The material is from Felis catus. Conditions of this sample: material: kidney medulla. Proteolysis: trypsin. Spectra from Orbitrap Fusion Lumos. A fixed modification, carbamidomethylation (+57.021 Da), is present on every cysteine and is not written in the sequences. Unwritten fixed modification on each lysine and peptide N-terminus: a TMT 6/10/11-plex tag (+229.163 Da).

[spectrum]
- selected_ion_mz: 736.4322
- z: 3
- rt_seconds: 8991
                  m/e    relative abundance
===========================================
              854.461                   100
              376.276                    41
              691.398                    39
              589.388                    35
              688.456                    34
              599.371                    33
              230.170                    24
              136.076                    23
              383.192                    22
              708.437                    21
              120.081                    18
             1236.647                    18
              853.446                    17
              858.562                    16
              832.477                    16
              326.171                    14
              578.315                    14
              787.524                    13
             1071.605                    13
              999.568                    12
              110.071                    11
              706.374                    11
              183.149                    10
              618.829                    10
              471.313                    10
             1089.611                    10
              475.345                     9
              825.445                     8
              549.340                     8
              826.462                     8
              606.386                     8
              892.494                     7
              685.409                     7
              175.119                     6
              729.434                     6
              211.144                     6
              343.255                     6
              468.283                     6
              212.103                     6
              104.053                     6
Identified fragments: 376.276 is y1; 475.345 is y2; 589.388 is y3; 688.456 is y4; 787.524 is y5; 858.562 is y6; 578.315 is b3; 691.398 is b4; 854.461 is b5; 1236.647 is b9; 826.462 is a5; 183.149 is int. PL-CO; 211.144 is int. PL; 326.171 is int. PLD; 383.192 is int. PLDG; 136.076 is immonium Y; 230.170 is intact tag
Suggested sequence: YNALYPLDGLAVVNVK (99%)
Modified residues: only the fixed ones
Error: -0.9 ppm
Intensity explained: 63%
Bonds covered: 10 of 15
Taxon: Felis catus